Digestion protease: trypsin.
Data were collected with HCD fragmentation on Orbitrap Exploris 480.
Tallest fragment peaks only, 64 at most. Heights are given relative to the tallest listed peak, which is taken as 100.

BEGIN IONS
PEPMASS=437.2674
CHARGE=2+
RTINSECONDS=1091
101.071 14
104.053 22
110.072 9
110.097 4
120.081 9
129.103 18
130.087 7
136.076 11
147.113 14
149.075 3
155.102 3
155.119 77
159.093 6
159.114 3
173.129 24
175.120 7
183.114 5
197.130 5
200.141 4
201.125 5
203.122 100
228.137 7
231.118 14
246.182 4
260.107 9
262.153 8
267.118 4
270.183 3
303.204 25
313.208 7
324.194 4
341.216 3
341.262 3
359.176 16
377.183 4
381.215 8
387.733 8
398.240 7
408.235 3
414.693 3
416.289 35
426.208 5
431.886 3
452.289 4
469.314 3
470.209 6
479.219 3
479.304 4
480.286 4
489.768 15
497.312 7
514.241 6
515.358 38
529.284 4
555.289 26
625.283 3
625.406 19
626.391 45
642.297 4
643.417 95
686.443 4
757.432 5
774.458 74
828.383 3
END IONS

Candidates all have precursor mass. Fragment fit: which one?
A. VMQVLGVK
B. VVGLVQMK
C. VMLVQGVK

Answer: A

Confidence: very high, 99%
Peaks accounted for:
147.113,y(1)
246.182,y(2)
303.204,y(3)
416.289,y(4)
515.358,y(5)
643.417,y(6)
774.458,y(7)
387.733,y(7)(2+)
231.118,b(2)
359.176,b(3)
129.103,y(1)-H2O
130.087,y(1)-NH3
626.391,y(6)-NH3
757.432,y(7)-NH3
203.122,a(2)
200.141,int. QV-CO
228.137,int. QV
260.107,int. MQ
270.183,int. VLG
398.240,int. QVLG
101.071,imm Q
104.053,imm M